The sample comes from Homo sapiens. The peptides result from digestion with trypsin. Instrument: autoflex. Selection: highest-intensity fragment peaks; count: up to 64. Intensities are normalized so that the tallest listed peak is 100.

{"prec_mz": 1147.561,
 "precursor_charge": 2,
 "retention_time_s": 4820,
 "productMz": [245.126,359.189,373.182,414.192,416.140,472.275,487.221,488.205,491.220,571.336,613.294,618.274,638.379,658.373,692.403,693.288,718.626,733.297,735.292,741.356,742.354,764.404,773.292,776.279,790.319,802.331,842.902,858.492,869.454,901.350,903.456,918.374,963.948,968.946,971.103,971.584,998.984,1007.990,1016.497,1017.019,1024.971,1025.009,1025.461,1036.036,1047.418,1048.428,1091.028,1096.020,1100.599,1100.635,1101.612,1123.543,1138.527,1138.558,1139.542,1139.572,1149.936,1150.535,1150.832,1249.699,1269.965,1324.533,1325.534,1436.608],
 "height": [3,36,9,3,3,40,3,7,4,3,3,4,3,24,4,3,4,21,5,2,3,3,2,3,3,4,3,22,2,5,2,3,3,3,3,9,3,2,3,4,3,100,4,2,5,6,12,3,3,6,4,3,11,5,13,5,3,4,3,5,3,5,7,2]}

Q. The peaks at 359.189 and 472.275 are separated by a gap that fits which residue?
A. The separation is 113.086, consistent with leucine or isoleucine (L/I) at residue mass 113.084.

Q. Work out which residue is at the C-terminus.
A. K (lysine).

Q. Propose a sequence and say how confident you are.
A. NMPFQDGQEFELSISVLPDK
Reliability: almost certain, 99%

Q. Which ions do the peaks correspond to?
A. 245.13 int. PF; 359.19 y3; 472.28 y4; 571.34 y5; 618.27 b5; 658.37 y6; 733.30 b6; 773.29 b7-NH3; 790.32 b7; 858.49 y8; 901.35 b8-NH3; 918.37 b8; 971.58 y9; 1016.50 y18-NH3++; 1025.01 y18++; 1047.42 b9; 1048.43 b9 isotope; 1138.56 prec-H2O++; 1436.61 b12

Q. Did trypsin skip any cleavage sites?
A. Zero missed sites.

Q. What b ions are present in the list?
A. b5, b6, b7, b8, b9 and b12.